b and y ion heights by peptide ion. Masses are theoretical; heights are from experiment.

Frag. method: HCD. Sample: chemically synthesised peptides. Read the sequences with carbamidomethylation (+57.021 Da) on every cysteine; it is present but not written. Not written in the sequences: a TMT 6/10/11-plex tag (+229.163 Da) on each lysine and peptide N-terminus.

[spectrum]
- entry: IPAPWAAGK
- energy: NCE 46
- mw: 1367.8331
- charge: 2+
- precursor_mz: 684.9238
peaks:
mz: 343.254, int: 100 <b1>
mz: 376.276, int: 36 <y1>
mz: 433.297, int: 75 <y2>
mz: 440.307, int: 19 <b2>
mz: 504.334, int: 83 <y3>
mz: 511.344, int: 16 <b3>
mz: 575.371, int: 93 <y4>
mz: 761.451, int: 28 <y5>
mz: 794.476, int: 2 <b5>
mz: 858.503, int: 40 <y6>
mz: 929.541, int: 8 <y7>
mz: 1026.593, int: 8 <y8>

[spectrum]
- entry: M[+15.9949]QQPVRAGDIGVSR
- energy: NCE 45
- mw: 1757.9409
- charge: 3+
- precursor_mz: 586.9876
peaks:
mz: 175.119, int: 63 <y1>
mz: 262.151, int: 10 <y2>
mz: 361.219, int: 3 <y3>
mz: 377.206, int: 6 <b1>
mz: 418.241, int: 18 <y4>
mz: 465.759, int: 2 <y9^2>
mz: 505.264, int: 6 <b2>
mz: 515.294, int: 3 <y10^2>
mz: 531.325, int: 100 <y5>
mz: 563.820, int: 12 <y11^2>
mz: 614.819, int: 5 <b9^2>
mz: 627.849, int: 3 <y12^2>
mz: 633.323, int: 6 <b3>
mz: 646.352, int: 6 <y6>
mz: 691.879, int: 11 <y13^2>
mz: 699.872, int: 1 <b11^2>
mz: 703.373, int: 23 <y7>
mz: 749.406, int: 2 <b12^2>
mz: 774.410, int: 33 <y8>
mz: 829.444, int: 1 <b5>
mz: 1382.750, int: 2 <y13>

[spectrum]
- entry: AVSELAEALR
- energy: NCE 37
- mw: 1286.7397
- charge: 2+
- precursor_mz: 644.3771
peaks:
mz: 175.119, int: 100 <y1>
mz: 288.203, int: 7 <y2>
mz: 301.207, int: 67 <b1>
mz: 359.240, int: 61 <y3>
mz: 400.276, int: 39 <b2>
mz: 487.308, int: 15 <b3>
mz: 488.283, int: 5 <y4>
mz: 559.320, int: 10 <y5>
mz: 616.350, int: 73 <b4>
mz: 672.404, int: 32 <y6>
mz: 729.434, int: 63 <b5>
mz: 800.472, int: 54 <b6>
mz: 888.479, int: 42 <y8>
mz: 929.514, int: 63 <b7>
mz: 987.547, int: 40 <y9>
mz: 1000.551, int: 46 <b8>
mz: 1113.635, int: 18 <b9>

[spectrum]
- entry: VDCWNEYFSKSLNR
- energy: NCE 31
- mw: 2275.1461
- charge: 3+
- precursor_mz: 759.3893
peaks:
mz: 175.119, int: 58 <y1>
mz: 289.162, int: 7 <y2>
mz: 329.239, int: 43 <b1>
mz: 402.246, int: 6 <y3>
mz: 423.772, int: 6 <y5^2>
mz: 444.266, int: 88 <b2>
mz: 467.288, int: 10 <y6^2>
mz: 489.278, int: 19 <y4>
mz: 540.822, int: 17 <y7^2>
mz: 604.296, int: 33 <b3>
mz: 622.353, int: 85 <y8^2>
mz: 686.875, int: 15 <y9^2>
mz: 743.896, int: 15 <y10^2>
mz: 790.376, int: 21 <b4>
mz: 836.936, int: 17 <y11^2>
mz: 846.536, int: 7 <y5>
mz: 894.445, int: 27 <b10^2>
mz: 904.418, int: 24 <b5>
mz: 916.951, int: 100 <y12^2>
mz: 933.568, int: 17 <y6>
mz: 937.961, int: 22 <b11^2>
mz: 974.465, int: 66 <y13^2>
mz: 994.503, int: 12 <b12^2>
mz: 1033.461, int: 70 <b6>
mz: 1051.525, int: 84 <b13^2>
mz: 1080.636, int: 23 <y7>
mz: 1196.524, int: 18 <b7>
mz: 1243.700, int: 14 <y8>
mz: 1343.593, int: 4 <b8>
mz: 1372.742, int: 4 <y9>
mz: 1486.785, int: 5 <y10>

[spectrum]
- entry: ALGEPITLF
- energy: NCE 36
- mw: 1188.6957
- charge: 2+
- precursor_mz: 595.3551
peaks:
mz: 166.086, int: 4 <y1>
mz: 279.170, int: 5 <y2>
mz: 301.207, int: 5 <b1>
mz: 414.291, int: 7 <b2>
mz: 471.313, int: 9 <b3>
mz: 600.355, int: 100 <b4>
mz: 697.408, int: 14 <b5>
mz: 810.492, int: 16 <b6>
mz: 911.540, int: 11 <b7>

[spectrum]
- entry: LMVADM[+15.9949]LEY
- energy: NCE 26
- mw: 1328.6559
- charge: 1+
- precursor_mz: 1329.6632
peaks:
mz: 343.254, int: 13 <b1>
mz: 474.295, int: 22 <b2>
mz: 573.363, int: 43 <b3>
mz: 644.400, int: 30 <b4>
mz: 759.427, int: 100 <b5>
mz: 856.376, int: 2 <y7>
mz: 906.463, int: 30 <b6>
mz: 987.416, int: 3 <y8>
mz: 1019.547, int: 41 <b7>
mz: 1148.589, int: 75 <b8>

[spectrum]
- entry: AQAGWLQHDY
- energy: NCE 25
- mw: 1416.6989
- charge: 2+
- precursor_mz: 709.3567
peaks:
mz: 297.108, int: 2 <y2>
mz: 301.207, int: 4 <b1>
mz: 429.266, int: 6 <b2>
mz: 434.167, int: 58 <y3>
mz: 500.303, int: 5 <b3>
mz: 557.324, int: 12 <b4>
mz: 561.306, int: 36 <b8^2>
mz: 562.226, int: 8 <y4>
mz: 618.820, int: 100 <b9^2>
mz: 675.310, int: 5 <y5>
mz: 743.404, int: 34 <b5>
mz: 856.488, int: 32 <b6>
mz: 918.410, int: 2 <y7>
mz: 984.546, int: 54 <b7>
mz: 989.448, int: 2 <y8>

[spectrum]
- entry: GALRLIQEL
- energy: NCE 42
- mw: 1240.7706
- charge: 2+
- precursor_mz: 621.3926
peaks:
mz: 132.102, int: 40 <y1>
mz: 261.145, int: 2 <y2>
mz: 287.192, int: 19 <b1>
mz: 314.211, int: 100 <b4^2>
mz: 358.229, int: 60 <b2>
mz: 370.753, int: 21 <b5^2>
mz: 389.203, int: 10 <y3>
mz: 427.295, int: 21 <b6^2>
mz: 471.313, int: 55 <b3>
mz: 491.324, int: 48 <b7^2>
mz: 555.845, int: 36 <b8^2>
mz: 627.414, int: 10 <b4>
mz: 740.498, int: 5 <b5>
mz: 771.472, int: 7 <y6>
mz: 853.582, int: 10 <b6>
mz: 884.556, int: 7 <y7>
mz: 955.594, int: 14 <y8>
mz: 981.641, int: 2 <b7>

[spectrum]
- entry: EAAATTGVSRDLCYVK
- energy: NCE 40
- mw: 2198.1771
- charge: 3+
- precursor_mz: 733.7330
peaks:
mz: 359.213, int: 73 <b1>
mz: 376.276, int: 100 <y1>
mz: 430.250, int: 50 <b2>
mz: 475.344, int: 45 <y2>
mz: 501.287, int: 61 <b3>
mz: 572.324, int: 55 <b4>
mz: 587.325, int: 9 <b10^2>
mz: 591.829, int: 4 <y7^2>
mz: 635.345, int: 5 <y8^2>
mz: 638.407, int: 39 <y3>
mz: 644.838, int: 27 <b11^2>
mz: 673.372, int: 33 <b5>
mz: 684.879, int: 1 <y9^2>
mz: 701.380, int: 7 <b12^2>
mz: 713.390, int: 10 <y10^2>
mz: 763.914, int: 6 <y11^2>
mz: 774.419, int: 19 <b6>
mz: 781.396, int: 16 <b13^2>
mz: 798.438, int: 41 <y4>
mz: 814.437, int: 14 <y12^2>
mz: 831.441, int: 53 <b7>
mz: 849.956, int: 13 <y13^2>
mz: 862.927, int: 16 <b14^2>
mz: 885.474, int: 17 <y14^2>
mz: 911.522, int: 29 <y5>
mz: 920.993, int: 29 <y15^2>
mz: 930.509, int: 28 <b8>
mz: 1017.541, int: 7 <b9>
mz: 1026.549, int: 21 <y6>
mz: 1269.682, int: 6 <y8>
mz: 1288.669, int: 4 <b11>
mz: 1425.772, int: 3 <y10>
mz: 1526.820, int: 4 <y11>
mz: 1627.868, int: 3 <y12>
mz: 1698.905, int: 2 <y13>

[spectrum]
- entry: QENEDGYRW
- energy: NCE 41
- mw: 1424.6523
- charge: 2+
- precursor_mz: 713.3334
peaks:
mz: 205.097, int: 5 <y1>
mz: 358.229, int: 37 <b1>
mz: 361.198, int: 4 <y2>
mz: 487.271, int: 29 <b2>
mz: 524.262, int: 3 <y3>
mz: 581.283, int: 100 <y4>
mz: 601.314, int: 25 <b3>
mz: 611.289, int: 3 <b8^2>
mz: 696.310, int: 10 <y5>
mz: 730.357, int: 19 <b4>
mz: 825.353, int: 4 <y6>
mz: 845.384, int: 70 <b5>
mz: 902.405, int: 42 <b6>
mz: 939.396, int: 13 <y7>
mz: 1065.469, int: 16 <b7>
mz: 1068.438, int: 10 <y8>

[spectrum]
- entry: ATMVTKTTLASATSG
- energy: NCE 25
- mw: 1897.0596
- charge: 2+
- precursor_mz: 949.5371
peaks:
mz: 301.207, int: 8 <b1>
mz: 402.255, int: 4 <b2>
mz: 422.188, int: 3 <y5>
mz: 533.295, int: 5 <b3>
mz: 596.362, int: 6 <b7^2>
mz: 632.364, int: 6 <b4>
mz: 646.886, int: 10 <b8^2>
mz: 703.428, int: 34 <b9^2>
mz: 733.412, int: 4 <b5>
mz: 738.947, int: 61 <b10^2>
mz: 782.463, int: 50 <b11^2>
mz: 817.981, int: 75 <b12^2>
mz: 868.505, int: 100 <b13^2>
mz: 912.021, int: 50 <b14^2>
mz: 1090.669, int: 6 <b6>
mz: 1266.710, int: 8 <y11>
mz: 1365.779, int: 4 <y12>
mz: 1476.886, int: 4 <b10>

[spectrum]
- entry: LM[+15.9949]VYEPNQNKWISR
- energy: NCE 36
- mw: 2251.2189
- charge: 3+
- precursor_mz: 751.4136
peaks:
mz: 175.119, int: 26 <y1>
mz: 262.151, int: 10 <y2>
mz: 343.254, int: 38 <b1>
mz: 375.235, int: 6 <y3>
mz: 459.790, int: 4 <y5^2>
mz: 490.290, int: 11 <b2>
mz: 516.811, int: 3 <y6^2>
mz: 561.314, int: 9 <y4>
mz: 580.841, int: 6 <y7^2>
mz: 589.358, int: 13 <b3>
mz: 637.862, int: 6 <y8^2>
mz: 686.388, int: 100 <y9^2>
mz: 750.910, int: 9 <y10^2>
mz: 752.421, int: 38 <b4>
mz: 832.441, int: 17 <y11^2>
mz: 846.463, int: 6 <b10^2>
mz: 881.464, int: 23 <b5>
mz: 881.976, int: 14 <y12^2>
mz: 918.572, int: 5 <y5>
mz: 955.493, int: 6 <y13^2>
mz: 996.045, int: 3 <b12^2>
mz: 1032.615, int: 7 <y6>
mz: 1039.561, int: 5 <b13^2>
mz: 1092.560, int: 2 <b7>
mz: 1160.674, int: 4 <y7>
mz: 1274.717, int: 4 <y8>
mz: 1371.769, int: 28 <y9>
mz: 1500.812, int: 7 <y10>
mz: 1663.875, int: 6 <y11>
mz: 1877.998, int: 3 <b11>

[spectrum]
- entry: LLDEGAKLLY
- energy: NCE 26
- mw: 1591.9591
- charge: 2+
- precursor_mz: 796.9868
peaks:
mz: 343.254, int: 14 <b1>
mz: 456.338, int: 10 <b2>
mz: 571.365, int: 38 <b3>
mz: 593.366, int: 19 <b7^2>
mz: 649.908, int: 45 <b8^2>
mz: 700.408, int: 10 <b4>
mz: 706.450, int: 100 <b9^2>
mz: 757.429, int: 3 <b5>
mz: 765.507, int: 4 <y4>
mz: 828.466, int: 4 <b6>
mz: 836.544, int: 3 <y5>
mz: 893.566, int: 11 <y6>
mz: 1022.608, int: 32 <y7>
mz: 1137.635, int: 10 <y8>
mz: 1250.719, int: 15 <y9>

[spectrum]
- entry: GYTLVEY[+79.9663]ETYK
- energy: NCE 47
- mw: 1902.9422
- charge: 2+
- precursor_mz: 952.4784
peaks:
mz: 287.192, int: 84 <b1>
mz: 376.276, int: 42 <y1>
mz: 450.255, int: 75 <b2>
mz: 539.339, int: 20 <y2>
mz: 551.303, int: 100 <b3>
mz: 640.387, int: 12 <y3>
mz: 664.387, int: 52 <b4>
mz: 763.455, int: 20 <b5>
mz: 769.429, int: 3 <y4>
mz: 892.498, int: 16 <b6>